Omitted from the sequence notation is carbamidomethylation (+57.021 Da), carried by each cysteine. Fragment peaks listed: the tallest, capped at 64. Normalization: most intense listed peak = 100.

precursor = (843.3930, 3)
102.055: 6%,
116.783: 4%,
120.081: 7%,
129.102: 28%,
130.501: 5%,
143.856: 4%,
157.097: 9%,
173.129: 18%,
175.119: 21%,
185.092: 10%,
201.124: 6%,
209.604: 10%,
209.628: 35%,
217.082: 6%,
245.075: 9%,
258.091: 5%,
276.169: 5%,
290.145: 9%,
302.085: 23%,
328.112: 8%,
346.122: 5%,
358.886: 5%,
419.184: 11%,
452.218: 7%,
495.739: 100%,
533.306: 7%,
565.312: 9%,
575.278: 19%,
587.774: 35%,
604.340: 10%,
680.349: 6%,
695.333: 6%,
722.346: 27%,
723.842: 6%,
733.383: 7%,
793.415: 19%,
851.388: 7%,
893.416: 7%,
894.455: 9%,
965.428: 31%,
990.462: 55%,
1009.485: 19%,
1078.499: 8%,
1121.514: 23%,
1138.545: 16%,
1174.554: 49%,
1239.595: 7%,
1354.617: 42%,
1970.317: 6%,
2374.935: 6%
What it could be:
* NSLHLDITDETDPSPCEATSGLR | 0.99
Modifications: only the fixed ones
Elemental formula: C103H166N30O42S
Calculated monoisotopic mass: 2527.1497 Da
Share of listed intensity explained: 67%
Bonds covered: 15 of 22
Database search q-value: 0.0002
Precursor neutral mass: 2527.157 Da
Residues the ladder does not order: N1-H4, P13-S14, T19-L22
What each peak is:
y9²⁺ 495.739
y9 990.462
y11 1174.554
b12 1354.617
y11²⁺ 587.774
b10-NH3 1121.514
y1 175.119
b9 1009.485
b7 793.415
int SL-CO 173.129
b10 1138.545
y6 604.340
int PS 185.092
b8 894.455
int PS-CO 157.097
b5 565.312
int DE 245.075
int TDE-H2O 328.112
y8 893.416
b4 452.218
y7 733.383
b11 1239.595
y5 533.306
int TD 217.082
immonium E 102.055
int SL 201.124
b6 680.349
int TDE 346.122
int PC 258.091

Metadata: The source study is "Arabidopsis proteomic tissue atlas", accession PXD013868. The sample comes from Arabidopsis thaliana. Experimental condition: strain: Columbia-0; genotype: wild type. Proteins were cut into peptides with trypsin. Spectra were acquired by HCD fragmentation; the instrument was Q Exactive HF.